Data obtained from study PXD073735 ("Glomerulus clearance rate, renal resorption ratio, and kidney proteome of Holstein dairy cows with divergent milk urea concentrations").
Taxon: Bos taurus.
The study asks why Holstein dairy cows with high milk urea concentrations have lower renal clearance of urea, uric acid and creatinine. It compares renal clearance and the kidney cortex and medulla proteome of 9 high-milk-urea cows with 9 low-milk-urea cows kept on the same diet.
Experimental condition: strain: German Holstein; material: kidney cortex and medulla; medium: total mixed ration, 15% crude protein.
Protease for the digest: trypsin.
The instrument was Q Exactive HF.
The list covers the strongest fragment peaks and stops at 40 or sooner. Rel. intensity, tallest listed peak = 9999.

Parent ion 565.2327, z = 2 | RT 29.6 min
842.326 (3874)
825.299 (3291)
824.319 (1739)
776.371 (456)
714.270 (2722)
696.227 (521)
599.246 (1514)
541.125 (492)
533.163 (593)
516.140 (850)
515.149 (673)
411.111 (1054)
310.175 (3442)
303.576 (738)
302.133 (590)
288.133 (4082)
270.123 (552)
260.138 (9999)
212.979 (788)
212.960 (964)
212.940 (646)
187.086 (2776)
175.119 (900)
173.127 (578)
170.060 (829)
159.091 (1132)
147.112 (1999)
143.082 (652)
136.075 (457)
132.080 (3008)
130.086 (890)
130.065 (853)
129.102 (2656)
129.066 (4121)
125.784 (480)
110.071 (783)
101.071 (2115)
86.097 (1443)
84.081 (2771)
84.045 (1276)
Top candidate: TWQDC(pam)DYK
Match probability: 99%
Theoretical neutral mass: 1128.4546 Da; Mass error: -3.3 ppm; Explained intensity: 65%; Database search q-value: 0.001; Observed mass: 1128.451 Da
Peak labels: Imm-Q-NH3 84.045 | Imm-K-NH3 84.081 | Imm-Q 101.071 | y1-H2O 129.102 | y1-NH3 130.086 | Imm-Y 136.075 | y1 147.112 | Imm-W 159.091 | a2 260.138 | b2-H2O 270.123 | b2 288.133 | y2 310.175 | int QDC(pam)D 533.163 | y4 599.246 | y5 714.270 | y6-H2O 824.319 | y6-NH3 825.299 | y6 842.326